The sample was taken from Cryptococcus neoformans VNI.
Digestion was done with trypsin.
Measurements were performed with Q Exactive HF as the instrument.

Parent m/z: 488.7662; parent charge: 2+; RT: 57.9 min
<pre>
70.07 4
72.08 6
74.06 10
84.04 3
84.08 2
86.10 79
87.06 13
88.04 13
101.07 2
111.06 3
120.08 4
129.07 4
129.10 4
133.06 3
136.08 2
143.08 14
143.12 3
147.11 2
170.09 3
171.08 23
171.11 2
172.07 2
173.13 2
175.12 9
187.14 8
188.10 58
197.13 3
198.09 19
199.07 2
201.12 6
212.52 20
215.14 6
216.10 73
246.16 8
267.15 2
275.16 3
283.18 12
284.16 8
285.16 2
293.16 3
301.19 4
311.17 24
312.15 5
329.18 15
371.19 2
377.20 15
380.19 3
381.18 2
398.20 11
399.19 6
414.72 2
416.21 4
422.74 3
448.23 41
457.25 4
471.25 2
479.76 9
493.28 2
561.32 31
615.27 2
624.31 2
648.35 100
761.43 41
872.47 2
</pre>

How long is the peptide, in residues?
Length: 9 residues.

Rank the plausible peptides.
#1 NTLSLAMAR 0.99

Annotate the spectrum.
{"74.06": "immonium T", "86.10": "immonium L/I", "87.06": "a_1", "173.13": "internal LS-CO", "175.12": "y_1", "187.14": "internal TL-CO", "188.10": "a_2", "197.13": "internal TL-H2O", "198.09": "b_2-H2O", "199.07": "b_2-NH3", "201.12": "internal LS", "215.14": "internal TL", "216.10": "b_2", "246.16": "y_2", "301.19": "a_3", "311.17": "b_3-H2O", "312.15": "b_3-NH3", "329.18": "b_3", "377.20": "y_3", "398.20": "b_4-H2O", "399.19": "b_4-NH3", "416.21": "b_4", "422.74": "y_8-H2O++", "448.23": "y_4", "479.76": "precursor-H2O++", "561.32": "y_5", "648.35": "y_6", "761.43": "y_7"}

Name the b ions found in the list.
b2, b3 and b4.